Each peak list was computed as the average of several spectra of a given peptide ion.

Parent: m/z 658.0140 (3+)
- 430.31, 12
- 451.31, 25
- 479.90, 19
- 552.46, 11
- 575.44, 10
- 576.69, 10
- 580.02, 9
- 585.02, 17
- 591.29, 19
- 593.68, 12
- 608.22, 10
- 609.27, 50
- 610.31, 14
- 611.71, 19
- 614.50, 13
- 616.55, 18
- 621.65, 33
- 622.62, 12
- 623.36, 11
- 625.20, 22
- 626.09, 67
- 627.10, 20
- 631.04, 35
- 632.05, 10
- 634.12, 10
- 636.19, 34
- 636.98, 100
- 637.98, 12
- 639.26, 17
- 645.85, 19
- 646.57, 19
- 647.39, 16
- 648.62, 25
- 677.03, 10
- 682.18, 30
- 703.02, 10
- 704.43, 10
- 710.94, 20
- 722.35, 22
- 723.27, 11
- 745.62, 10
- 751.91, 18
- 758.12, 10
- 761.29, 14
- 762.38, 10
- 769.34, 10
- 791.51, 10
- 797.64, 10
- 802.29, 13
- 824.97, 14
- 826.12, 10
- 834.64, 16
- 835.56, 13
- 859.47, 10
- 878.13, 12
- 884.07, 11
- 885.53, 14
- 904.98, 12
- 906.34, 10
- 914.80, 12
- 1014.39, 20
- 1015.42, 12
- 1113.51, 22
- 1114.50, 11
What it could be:
- [iTRAQ8plex]-MM[Oxidation]C[Carbamidomethyl]AAEVHLGTK[iTRAQ8plex] 0.80
- [iTRAQ8plex]-M[Oxidation]MC[Carbamidomethyl]AAEVHLGTK[iTRAQ8plex] 0.20
These differ only in where the modification sits.
From protein: Small ribosomal subunit protein uS2z (RPSaA, Q08682)
Matched peaks (best match):
  626.09 b8++
  609.27 y3+
  451.31 y1+
  1113.51 b7+
  722.35 y4+
  1014.39 b6+
  710.94 b10++
  479.90 y6++
  591.29 y3-H2O+
  610.31 y3+ isotope
  761.29 b11++
  1015.42 b6+ isotope
  723.27 y4+ isotope
  552.46 y2+
  1114.50 b7+ isotope
  704.43 y4-H2O+
  859.47 y5+
  580.02 y8++

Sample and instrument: This one is from Arabidopsis thaliana. Fragmentation used: CID. MS2 resolution: low (0.5 m/z tolerance).